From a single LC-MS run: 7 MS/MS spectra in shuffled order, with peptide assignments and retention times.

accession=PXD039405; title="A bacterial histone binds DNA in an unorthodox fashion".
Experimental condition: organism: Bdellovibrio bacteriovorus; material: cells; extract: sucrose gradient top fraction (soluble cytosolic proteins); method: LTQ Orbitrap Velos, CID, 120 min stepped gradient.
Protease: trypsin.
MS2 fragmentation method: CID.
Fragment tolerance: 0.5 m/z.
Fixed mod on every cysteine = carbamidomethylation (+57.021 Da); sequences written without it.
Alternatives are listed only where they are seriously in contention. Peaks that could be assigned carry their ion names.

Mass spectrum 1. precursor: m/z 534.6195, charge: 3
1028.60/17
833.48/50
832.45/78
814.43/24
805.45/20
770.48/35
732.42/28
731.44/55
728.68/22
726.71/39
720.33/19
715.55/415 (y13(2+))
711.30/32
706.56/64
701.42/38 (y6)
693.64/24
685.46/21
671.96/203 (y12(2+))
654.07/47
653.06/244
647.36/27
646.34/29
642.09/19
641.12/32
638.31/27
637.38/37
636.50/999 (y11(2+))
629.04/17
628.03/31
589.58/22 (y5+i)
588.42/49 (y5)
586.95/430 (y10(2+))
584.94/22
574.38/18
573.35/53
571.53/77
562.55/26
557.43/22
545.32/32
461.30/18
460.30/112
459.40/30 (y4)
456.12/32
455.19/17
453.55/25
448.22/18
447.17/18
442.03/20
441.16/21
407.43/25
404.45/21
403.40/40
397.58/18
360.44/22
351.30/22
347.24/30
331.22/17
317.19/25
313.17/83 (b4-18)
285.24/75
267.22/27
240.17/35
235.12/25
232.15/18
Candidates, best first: {"GDSAVNEEVIEALKK": "99%"}
RT: 94.3 min

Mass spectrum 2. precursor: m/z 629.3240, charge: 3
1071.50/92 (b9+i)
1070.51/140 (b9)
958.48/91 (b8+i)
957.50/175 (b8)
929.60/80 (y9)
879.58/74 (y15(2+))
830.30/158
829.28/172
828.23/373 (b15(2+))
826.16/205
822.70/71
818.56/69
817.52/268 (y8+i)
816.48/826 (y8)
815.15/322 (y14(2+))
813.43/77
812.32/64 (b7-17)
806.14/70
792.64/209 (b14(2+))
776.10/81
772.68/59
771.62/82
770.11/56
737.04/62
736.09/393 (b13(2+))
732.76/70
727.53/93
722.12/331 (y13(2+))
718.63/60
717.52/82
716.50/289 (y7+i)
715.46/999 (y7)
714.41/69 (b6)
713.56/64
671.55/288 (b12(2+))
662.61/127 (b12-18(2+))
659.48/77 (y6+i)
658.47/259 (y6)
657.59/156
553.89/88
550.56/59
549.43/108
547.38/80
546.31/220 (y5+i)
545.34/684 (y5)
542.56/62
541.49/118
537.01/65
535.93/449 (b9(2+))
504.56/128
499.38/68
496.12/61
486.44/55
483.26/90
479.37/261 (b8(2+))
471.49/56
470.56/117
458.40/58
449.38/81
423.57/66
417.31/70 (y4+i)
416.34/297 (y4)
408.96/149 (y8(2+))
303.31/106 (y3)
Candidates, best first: {"AGEWNRDQITGIELAGR": "99%"}
RT: 98.3 min

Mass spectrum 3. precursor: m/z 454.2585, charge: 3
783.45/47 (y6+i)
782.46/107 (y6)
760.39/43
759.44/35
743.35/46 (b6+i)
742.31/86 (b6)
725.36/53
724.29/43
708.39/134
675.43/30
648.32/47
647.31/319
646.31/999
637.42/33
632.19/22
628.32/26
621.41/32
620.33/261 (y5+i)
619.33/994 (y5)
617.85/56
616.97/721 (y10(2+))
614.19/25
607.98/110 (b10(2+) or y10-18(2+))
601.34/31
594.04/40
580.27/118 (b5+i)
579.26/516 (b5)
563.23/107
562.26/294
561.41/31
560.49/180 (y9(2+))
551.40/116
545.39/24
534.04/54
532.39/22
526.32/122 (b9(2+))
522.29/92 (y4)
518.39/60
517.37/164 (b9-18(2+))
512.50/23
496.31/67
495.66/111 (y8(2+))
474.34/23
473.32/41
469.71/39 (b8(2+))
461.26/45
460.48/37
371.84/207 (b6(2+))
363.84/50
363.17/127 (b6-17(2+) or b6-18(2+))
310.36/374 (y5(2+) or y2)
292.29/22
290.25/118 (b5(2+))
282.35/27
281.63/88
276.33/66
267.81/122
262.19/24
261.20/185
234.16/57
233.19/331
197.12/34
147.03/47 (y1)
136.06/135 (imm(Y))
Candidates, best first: {"KLEAHYPVLYK": "99%"}
RT: 61.9 min

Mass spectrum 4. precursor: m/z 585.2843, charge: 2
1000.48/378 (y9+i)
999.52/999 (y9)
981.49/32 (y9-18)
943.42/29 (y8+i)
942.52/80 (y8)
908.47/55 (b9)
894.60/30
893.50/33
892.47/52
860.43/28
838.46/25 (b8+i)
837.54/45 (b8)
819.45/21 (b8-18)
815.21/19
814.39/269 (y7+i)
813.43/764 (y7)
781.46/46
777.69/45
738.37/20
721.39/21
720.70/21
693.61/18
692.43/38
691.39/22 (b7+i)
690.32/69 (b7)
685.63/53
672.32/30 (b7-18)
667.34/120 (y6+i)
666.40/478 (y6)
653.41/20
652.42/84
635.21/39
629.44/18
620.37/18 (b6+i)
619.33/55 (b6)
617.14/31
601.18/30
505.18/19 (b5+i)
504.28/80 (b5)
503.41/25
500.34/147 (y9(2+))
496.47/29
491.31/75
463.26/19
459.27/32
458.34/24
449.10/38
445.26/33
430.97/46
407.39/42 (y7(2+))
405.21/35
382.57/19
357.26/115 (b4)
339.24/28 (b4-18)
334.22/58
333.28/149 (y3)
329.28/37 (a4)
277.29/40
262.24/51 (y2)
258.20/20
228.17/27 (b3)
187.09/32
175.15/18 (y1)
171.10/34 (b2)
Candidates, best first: {"AVGEFDAFASR": "99%"}
RT: 94.4 min

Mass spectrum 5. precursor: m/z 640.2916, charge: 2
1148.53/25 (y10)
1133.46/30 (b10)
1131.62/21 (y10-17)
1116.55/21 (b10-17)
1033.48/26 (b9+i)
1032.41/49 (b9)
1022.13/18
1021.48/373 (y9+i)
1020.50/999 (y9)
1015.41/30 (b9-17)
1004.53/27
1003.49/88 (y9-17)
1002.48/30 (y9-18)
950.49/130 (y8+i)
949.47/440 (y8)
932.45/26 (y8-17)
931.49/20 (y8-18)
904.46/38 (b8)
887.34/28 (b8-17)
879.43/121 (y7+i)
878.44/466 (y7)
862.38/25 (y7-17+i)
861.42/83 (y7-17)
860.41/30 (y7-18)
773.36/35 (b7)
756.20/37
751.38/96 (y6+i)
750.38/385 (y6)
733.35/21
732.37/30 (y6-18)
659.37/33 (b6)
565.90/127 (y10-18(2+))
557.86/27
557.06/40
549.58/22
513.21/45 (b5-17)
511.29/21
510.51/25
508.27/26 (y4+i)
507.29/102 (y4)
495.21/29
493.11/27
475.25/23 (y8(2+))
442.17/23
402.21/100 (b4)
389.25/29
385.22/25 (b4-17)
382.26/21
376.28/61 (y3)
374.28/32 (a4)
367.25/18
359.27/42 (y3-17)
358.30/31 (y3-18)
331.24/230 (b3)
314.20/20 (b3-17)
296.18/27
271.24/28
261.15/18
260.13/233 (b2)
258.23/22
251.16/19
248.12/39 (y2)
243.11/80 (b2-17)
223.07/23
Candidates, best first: {"MQAAQENMQTK": "99%"}
RT: 34.6 min

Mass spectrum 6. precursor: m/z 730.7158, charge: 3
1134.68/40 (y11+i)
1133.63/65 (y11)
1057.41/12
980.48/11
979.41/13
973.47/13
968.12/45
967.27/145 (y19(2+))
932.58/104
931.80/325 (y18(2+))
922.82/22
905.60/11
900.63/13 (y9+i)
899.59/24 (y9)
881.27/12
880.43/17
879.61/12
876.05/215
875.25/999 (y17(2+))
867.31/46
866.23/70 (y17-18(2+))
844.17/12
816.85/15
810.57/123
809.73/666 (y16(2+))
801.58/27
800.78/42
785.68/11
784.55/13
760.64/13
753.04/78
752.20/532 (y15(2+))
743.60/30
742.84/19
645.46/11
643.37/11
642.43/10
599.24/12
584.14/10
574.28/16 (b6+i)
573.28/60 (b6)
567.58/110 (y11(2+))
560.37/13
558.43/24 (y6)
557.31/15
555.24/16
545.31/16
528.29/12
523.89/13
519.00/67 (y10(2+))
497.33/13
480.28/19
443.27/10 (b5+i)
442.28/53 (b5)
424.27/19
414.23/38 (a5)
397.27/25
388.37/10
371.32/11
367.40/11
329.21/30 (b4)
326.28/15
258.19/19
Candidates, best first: {"AGEALMDGPTNPHDILAVLGAK": "99%"}
RT: 123.9 min

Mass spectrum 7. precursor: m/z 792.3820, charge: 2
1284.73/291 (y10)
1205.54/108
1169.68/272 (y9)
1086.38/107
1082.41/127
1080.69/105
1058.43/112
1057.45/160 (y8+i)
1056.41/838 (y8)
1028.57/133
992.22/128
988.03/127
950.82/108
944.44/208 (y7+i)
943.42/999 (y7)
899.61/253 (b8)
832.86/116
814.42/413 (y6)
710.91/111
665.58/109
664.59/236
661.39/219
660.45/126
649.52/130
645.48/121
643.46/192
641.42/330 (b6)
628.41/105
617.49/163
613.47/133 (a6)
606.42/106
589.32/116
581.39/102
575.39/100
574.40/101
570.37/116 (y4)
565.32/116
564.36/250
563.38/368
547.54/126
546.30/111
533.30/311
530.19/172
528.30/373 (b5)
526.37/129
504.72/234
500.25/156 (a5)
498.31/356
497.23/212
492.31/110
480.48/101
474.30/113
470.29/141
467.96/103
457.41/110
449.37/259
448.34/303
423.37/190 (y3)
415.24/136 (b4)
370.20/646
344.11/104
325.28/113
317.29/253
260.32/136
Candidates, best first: {"DLADLIEEDFEFK": "99%"}
RT: 139.3 min